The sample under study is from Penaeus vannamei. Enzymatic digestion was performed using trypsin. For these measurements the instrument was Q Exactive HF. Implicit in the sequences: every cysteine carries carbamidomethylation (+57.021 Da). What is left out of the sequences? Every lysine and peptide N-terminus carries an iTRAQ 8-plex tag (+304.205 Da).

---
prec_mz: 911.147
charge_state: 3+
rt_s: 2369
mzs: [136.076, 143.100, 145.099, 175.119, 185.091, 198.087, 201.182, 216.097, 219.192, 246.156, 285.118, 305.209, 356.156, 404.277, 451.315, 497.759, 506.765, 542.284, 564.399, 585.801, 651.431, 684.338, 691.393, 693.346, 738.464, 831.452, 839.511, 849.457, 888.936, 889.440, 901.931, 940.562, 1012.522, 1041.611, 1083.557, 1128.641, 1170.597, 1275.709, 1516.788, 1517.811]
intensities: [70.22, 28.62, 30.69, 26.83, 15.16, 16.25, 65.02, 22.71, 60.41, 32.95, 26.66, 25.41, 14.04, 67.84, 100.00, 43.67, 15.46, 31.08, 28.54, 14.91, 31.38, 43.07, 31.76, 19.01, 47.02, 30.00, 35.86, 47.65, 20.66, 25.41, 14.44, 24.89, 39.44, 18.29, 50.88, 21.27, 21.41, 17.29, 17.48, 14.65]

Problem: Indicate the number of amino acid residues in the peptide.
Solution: Residues: 21.

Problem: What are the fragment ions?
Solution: 451.315 y(1); 564.399 y(2); 651.431 y(3); 738.464 y(4); 839.511 y(5); 940.562 y(6); 1041.611 y(7); 1128.641 y(8); 1275.709 y(9); 404.277 b(1); 691.393 b(4); 849.457 b(6); 1012.522 b(7); 1083.557 b(8); 1170.597 b(9); 831.452 b(6)-H2O; 198.087 int. SQ-H2O; 216.097 int. SQ; 136.076 imm(Y)

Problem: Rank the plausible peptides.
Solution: VTADGTYASQSAFSTTTSSLK - 99%

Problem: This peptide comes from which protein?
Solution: Coatomer subunit beta (C7M84_009834, A0A3R7PHF2), residues 519 to 539.

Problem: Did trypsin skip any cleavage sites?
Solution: No missed cleavages.

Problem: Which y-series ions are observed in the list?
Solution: y1, y2, y3, y4, y5, y6, y7, y8 and y9.

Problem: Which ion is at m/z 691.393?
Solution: m/z 691.393 is labelled b(4), which refers to the first 4 residues (VTAD), charge 1+.